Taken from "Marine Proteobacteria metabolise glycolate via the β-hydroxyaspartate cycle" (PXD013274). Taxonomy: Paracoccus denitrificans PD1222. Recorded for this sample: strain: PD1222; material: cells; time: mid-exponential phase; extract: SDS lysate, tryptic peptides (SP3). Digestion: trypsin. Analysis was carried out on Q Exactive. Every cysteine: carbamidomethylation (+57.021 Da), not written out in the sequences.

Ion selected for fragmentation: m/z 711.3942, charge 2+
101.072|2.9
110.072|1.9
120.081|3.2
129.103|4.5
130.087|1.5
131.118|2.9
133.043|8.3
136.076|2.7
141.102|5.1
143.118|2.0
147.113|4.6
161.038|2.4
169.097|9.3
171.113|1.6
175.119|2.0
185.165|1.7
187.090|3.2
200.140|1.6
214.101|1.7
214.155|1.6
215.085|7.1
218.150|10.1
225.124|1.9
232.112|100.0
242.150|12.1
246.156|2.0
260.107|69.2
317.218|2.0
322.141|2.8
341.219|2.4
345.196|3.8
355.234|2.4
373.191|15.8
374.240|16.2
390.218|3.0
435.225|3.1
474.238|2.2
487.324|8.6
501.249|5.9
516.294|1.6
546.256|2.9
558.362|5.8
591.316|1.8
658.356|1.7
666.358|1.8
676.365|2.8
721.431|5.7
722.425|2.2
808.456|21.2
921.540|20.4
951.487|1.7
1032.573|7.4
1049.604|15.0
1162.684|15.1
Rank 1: CVIQLSYAIGVAK (prob. 99%)
Modified residues: only the fixed ones | Elemental formula: C64H108N16O18S | Calculated mass: 1420.7748 Da | Share of listed intensity explained: 85% | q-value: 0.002 | Source protein: S-adenosylmethionine synthase (metK, A1B374) | Species: Paracoccus denitrificans | Residues the ladder does not order: C1-V2
Interpreted peaks: 101.072 immonium Q | 129.103 y1-H2O | 130.087 y1-NH3 | 133.043 a1 | 136.076 immonium Y | 143.118 IG-CO internal | 147.113 y1 | 171.113 IG internal | 200.140 y2-H2O | 214.155 IQ-CO internal | 218.150 y2 | 232.112 a2 | 242.150 IQ internal | 260.107 b2 | 317.218 y3 | 322.141 SYA internal | 341.219 VIQ internal | 345.196 a3 | 355.234 IQL internal | 373.191 b3 | 374.240 y4 | 435.225 LSYA internal | 487.324 y5 | 501.249 b4 | 516.294 y10-H2O²⁺ | 558.362 y6 | 721.431 y7 | 808.456 y8 | 921.540 y9 | 1032.573 y10-NH3 | 1049.604 y10 | 1162.684 y11